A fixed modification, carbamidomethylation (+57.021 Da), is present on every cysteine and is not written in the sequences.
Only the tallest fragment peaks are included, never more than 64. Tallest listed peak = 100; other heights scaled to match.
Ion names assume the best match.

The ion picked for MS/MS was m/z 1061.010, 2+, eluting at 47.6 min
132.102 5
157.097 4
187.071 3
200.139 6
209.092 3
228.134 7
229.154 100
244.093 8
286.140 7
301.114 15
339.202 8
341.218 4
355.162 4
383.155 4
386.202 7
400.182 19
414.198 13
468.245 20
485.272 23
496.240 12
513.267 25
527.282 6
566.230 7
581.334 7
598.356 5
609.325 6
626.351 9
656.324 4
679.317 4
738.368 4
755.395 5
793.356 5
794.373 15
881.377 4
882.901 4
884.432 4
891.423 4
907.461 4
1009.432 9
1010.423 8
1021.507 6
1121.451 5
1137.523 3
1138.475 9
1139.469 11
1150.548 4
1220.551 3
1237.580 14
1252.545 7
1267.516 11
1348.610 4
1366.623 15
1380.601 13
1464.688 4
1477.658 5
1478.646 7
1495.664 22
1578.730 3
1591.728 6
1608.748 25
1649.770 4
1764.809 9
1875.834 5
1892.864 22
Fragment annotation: 132.102 is y1+ +L; 229.154 is y2+ +P; 794.373 is y7+; 907.461 is y8+ +L; 1021.507 is y9+ +N; 1150.548 is y10+ +E; 1237.580 is y11+ +S; 1366.623 is y12+ +E; 1495.664 is y13+ +E; 1608.748 is y14+ +L; 157.097 is b2+ +VG; 286.140 is b3+ +E; 400.182 is b4+ +N; 513.267 is b5+ +I; 626.351 is b6+ +L; 755.395 is b7+ +E; 884.432 is b8+ +E; 1464.688 is b13+; 1578.730 is b14+ +N; 1649.770 is b15+ +A; 1764.809 is b16+ +D; 882.901 is b16++; 1892.864 is b17+ +Q; 339.202 is y3-H2O+; 1220.551 is y11-NH3+; 1348.610 is y12-H2O+; 1477.658 is y13-H2O+; 1478.646 is y13-NH3+; 1591.728 is y14-NH3+; 383.155 is b4-NH3+; 496.240 is b5-NH3+; 609.325 is b6-NH3+; 738.368 is b7-NH3+; 1875.834 is b17-NH3+; 485.272 is a5+; 598.356 is a6+; 187.071 is internal-GE; 200.139 is internal-NI-CO; 228.134 is internal-NI; 244.093 is internal-EN; 301.114 is internal-GEN; 341.218 is internal-NIL; 414.198 is internal-GENI
Assignment: VGENILEESENLHNADQPL (confidence 99%)
Mods: none
Chemical formula: C89H141N25O35
Backbone bonds with an ion: 17 of 18
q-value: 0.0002
Residues whose order the peaks leave open: V1-G2

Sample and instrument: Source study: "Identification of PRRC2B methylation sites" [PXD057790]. The sample was obtained from Homo sapiens. Conditions of this sample: strain: HEK 293T; extract: chymotrypsin digest. Proteolysis was carried out with chymotrypsin. The instrument was Q Exactive, and the fragmentation method was HCD.